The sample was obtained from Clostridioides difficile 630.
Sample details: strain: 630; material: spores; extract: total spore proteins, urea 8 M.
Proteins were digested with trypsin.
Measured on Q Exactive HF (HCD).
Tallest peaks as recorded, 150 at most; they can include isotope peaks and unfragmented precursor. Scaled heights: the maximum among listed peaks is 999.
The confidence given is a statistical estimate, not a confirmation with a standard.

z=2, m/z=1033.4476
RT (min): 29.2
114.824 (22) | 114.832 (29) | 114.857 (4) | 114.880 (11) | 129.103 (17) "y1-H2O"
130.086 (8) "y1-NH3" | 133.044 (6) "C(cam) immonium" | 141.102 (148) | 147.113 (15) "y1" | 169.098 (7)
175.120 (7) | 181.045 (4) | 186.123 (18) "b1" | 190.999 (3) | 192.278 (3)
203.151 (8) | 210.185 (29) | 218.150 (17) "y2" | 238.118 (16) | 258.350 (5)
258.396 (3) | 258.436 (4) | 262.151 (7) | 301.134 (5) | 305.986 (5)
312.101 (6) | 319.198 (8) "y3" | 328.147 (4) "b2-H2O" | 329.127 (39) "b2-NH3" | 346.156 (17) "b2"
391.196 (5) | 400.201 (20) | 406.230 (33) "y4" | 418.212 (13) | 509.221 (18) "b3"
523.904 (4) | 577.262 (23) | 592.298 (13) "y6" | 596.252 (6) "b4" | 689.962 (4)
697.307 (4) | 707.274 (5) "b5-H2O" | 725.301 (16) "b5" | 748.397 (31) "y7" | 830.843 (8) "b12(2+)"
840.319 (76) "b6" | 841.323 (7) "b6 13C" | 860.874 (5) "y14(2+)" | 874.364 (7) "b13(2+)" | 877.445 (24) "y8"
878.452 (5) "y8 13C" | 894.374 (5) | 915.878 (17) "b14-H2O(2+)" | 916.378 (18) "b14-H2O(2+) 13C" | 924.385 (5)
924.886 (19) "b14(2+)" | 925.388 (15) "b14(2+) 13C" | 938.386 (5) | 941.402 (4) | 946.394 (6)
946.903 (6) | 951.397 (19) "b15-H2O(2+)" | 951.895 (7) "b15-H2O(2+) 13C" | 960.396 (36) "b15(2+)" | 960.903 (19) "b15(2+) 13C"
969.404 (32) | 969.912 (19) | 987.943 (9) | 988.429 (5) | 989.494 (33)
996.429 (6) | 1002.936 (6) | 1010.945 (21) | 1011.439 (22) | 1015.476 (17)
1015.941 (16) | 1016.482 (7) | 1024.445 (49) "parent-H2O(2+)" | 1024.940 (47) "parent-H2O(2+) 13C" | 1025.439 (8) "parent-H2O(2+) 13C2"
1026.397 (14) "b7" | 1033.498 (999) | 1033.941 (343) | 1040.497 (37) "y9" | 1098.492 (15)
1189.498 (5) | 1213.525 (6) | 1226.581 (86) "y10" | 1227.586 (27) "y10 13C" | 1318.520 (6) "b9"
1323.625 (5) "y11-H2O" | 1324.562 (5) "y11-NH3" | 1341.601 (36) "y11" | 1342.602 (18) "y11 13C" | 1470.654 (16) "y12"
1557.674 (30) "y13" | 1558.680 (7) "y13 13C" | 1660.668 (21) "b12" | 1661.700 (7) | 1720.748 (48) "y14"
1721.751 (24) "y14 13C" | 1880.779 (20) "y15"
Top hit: [+57.0215]-KC[+57.0215]YSEDWYERGESTAK - medium, 80% / K[+57.0215]C[+57.0215]YSEDWYERGESTAK - very low, 5%
The doubt is over which residue is modified.